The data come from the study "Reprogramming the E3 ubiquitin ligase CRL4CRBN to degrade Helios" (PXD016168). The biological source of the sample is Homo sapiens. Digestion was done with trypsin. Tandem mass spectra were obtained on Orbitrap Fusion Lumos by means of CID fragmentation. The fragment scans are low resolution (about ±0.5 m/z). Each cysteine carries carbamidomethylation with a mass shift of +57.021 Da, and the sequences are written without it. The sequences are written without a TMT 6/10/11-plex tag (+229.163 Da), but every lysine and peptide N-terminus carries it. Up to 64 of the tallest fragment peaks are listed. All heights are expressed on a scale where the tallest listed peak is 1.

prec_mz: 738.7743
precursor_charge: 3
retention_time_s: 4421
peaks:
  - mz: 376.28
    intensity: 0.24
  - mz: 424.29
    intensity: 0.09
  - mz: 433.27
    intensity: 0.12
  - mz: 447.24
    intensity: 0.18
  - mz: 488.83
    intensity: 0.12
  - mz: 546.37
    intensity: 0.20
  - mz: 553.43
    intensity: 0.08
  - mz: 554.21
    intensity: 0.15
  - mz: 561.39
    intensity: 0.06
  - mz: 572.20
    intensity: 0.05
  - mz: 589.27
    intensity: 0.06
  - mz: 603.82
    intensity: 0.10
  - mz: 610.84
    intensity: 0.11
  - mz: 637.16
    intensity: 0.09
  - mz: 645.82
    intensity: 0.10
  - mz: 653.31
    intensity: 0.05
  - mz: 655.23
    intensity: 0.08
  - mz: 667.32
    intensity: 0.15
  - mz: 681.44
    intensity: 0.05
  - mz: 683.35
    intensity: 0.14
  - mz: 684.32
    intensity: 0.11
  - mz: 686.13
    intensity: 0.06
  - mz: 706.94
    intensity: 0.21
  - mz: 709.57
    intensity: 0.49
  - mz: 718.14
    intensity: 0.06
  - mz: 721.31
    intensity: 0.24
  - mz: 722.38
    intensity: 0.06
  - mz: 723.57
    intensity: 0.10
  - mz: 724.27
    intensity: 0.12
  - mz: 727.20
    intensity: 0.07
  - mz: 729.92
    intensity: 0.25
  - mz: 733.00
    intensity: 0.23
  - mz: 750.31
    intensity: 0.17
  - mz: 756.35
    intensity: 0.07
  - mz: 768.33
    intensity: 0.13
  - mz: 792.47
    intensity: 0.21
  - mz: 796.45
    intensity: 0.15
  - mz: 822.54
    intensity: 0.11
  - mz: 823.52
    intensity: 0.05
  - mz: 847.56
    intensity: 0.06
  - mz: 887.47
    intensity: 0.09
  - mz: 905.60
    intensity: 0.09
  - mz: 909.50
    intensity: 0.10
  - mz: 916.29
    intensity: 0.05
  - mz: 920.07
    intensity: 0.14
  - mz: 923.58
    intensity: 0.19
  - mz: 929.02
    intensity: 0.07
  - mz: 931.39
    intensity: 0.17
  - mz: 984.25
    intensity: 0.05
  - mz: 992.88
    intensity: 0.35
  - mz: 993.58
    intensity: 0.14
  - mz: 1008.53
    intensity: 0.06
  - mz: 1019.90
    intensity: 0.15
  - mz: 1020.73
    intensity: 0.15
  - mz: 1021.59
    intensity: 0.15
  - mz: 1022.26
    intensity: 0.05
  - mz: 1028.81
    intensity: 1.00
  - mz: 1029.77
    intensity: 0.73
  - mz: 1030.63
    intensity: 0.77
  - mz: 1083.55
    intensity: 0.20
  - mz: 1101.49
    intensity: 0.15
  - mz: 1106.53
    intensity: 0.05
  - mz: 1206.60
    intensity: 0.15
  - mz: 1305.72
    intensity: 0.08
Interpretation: PNGANILVTEENKK
Probability correct: 99%
Modified residues: only the fixed ones; Molecular formula: C89[13C]12H171N22[15N]3O29; Calculated mass: 2213.2988 Da; Share of listed intensity explained: 24%; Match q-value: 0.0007; Species: Homo sapiens; Precursor neutral mass: 2213.301 Da; Order not shown by the fragments: P1-N2, G3-N5, N12-K13
Assignments:
- 376.28: y1
- 424.29: b2-NH3 or y3++
- 488.83: y4++
- 546.37: b9-H2O++
- 553.43: y5++
- 603.82: y6++
- 610.84: b10-H2O++
- 653.31: y7++
- 683.35: b5
- 709.57: y8++
- 796.45: b6
- 847.56: y3
- 887.47: y12++
- 909.50: b7
- 920.07: b13++
- 1008.53: b8
- 1206.60: y6
- 1305.72: y7